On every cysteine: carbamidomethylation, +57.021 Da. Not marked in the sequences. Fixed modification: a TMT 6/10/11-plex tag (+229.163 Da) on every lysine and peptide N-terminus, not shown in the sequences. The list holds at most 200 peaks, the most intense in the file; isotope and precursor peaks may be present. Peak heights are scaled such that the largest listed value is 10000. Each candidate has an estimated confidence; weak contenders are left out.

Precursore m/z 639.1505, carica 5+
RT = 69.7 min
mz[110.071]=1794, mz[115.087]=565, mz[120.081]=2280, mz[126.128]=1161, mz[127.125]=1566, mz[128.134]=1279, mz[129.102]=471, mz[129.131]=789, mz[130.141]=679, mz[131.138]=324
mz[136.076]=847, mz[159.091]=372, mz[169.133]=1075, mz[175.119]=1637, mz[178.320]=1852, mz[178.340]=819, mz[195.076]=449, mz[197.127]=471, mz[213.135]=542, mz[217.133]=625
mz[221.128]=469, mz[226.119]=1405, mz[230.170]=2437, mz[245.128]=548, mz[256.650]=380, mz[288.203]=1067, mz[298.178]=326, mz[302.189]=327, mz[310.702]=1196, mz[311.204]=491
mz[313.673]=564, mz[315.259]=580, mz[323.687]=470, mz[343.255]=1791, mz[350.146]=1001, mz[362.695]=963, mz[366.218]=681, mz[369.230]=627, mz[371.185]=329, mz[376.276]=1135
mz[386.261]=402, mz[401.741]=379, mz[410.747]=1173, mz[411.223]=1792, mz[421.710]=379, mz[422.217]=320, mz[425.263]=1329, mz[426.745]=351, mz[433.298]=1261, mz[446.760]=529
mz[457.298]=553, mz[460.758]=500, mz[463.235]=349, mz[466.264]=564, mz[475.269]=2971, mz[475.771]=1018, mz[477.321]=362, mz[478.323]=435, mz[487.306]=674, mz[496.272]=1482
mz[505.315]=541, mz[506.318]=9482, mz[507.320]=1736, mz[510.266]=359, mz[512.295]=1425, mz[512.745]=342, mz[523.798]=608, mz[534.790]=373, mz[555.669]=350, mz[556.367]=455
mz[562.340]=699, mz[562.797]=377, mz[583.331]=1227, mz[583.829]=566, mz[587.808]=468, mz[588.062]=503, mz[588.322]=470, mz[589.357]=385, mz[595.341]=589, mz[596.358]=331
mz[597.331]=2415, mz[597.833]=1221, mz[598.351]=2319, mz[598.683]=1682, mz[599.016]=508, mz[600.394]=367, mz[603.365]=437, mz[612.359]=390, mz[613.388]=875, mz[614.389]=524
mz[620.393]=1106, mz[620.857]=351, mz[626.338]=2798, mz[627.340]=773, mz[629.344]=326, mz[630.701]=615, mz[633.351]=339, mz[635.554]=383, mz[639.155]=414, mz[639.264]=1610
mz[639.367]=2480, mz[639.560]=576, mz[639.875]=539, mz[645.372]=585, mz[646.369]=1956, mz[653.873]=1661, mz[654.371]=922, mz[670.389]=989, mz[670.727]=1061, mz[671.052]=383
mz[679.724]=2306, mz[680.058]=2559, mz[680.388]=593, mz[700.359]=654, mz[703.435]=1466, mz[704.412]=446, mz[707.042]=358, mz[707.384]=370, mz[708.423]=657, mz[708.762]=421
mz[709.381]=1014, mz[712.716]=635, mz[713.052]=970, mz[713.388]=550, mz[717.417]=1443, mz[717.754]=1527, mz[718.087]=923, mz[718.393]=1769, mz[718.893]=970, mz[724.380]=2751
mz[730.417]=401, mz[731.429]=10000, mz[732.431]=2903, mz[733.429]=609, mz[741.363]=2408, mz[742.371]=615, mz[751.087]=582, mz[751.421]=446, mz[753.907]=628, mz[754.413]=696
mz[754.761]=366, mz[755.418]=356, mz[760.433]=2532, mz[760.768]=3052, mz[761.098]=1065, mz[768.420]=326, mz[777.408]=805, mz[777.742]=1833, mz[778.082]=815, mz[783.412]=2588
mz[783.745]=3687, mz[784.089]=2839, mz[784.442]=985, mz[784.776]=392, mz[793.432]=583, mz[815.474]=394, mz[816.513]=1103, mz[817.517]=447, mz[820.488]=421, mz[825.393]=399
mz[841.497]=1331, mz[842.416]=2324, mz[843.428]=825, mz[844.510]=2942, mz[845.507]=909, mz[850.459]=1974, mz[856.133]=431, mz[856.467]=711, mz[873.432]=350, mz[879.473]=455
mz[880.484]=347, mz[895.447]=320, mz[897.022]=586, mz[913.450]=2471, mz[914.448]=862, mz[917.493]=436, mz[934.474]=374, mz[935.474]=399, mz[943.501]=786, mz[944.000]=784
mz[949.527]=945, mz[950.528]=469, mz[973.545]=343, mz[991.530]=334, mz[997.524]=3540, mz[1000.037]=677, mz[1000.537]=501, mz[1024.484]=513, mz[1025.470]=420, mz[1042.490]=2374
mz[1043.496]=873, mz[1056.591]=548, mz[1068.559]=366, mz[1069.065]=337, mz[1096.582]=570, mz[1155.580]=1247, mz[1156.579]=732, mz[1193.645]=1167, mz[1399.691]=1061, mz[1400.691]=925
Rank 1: IYPQIPDHLKEPFLEATDNSHLR
Match probability: 0.99
Molecular formula: C140[13C]8H229N35[15N]2O41 | Mass error: -0.6 ppm | Bonds covered: 20 of 22 | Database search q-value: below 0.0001 | Protein match: Squalene monooxygenase (SQLE, Q14534) | Residues: 364-386 | Measured neutral mass: 3190.716 Da | Order not fixed by the main ion series: P6-D7, K10-E11
Peaks accounted for: b4 731.429; b2 506.318; y18(3+) iso1 783.745; b15(3+) iso1 760.768; b5 844.510; b4 iso1 732.431; y5 626.338; y18(3+) 783.412; b13(3+) iso1 680.058; b15(3+) 760.433; y8 913.450; whole tag 230.170; b8(2+) 597.331; y6 741.363; y9 1042.490; y7 842.416; b11(3+) 598.351; b13(3+) 679.724; immonium F 120.081; immonium H 110.071; b1 343.255; b2 iso1 507.320; b11(3+) iso1 598.683; b9(2+) 653.873; y1 175.119; reporter 127.125; b14(3+) iso1 717.754; a4 703.435; b14(3+) 717.417; y4 512.295; internal-PQ 226.119; y3 425.263; reporter 128.134; y10 1155.580; b8(2+) iso1 597.833; b8 1193.645; reporter 126.128; a5 816.513; y2 288.203; b15(3+) iso2 761.098; y12 1399.691; internal-PDH 350.146; y16(3+) iso1 713.052; internal-PDHLKE 949.527; y12 iso1 1400.691; b14(3+) iso2 718.087; b9(2+) iso1 654.371; b5 iso1 845.507; y9 iso1 1043.496; y8 iso1 914.448; immonium Y 136.076; reporter 129.131; y14(2+) 943.501; y14(2+) iso1 944.000; y5 iso1 627.340; y10 iso1 1156.579; b18(3+) iso1 856.467; reporter 130.141; y15(2+) 1000.037; internal-KE 487.306; y12(2+) 700.359; y16(3+) 712.716; internal-PF-CO 217.133; b12(3+) 630.701; y6 iso1 742.371; b4 iso2 733.429; b13(3+) iso2 680.388; b11(2+) 897.022; a1 315.259; y5(2+) 313.673; y16(3+) iso2 713.388; internal-PF 245.128; b7 1056.591; y3(2+) 213.135; y9-H2O 1024.484; b11(3+) iso2 599.016; y15(2+) iso1 1000.537; b8-H2O(2+) 588.322; internal-PDHLKE iso1 950.528; a5 iso1 817.517; b3 603.365; a2 478.323; b18(3+) 856.133; internal-PDHLK 820.488; y9-NH3 1025.470; p(5+) 639.155; p-H2O(5+) 635.554; y4(2+) 256.650; y7(2+) 421.710; internal-LKE 600.394; y9-H2O(2+) 512.745; y15-NH3(2+) 991.530; y6(2+) 371.185; reporter 131.138

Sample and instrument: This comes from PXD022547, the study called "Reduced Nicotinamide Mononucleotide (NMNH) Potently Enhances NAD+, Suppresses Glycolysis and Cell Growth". Taxon: Homo sapiens. The sample: material: cultured cells. The digest was prepared with trypsin. Measured on Orbitrap Fusion Lumos (HCD).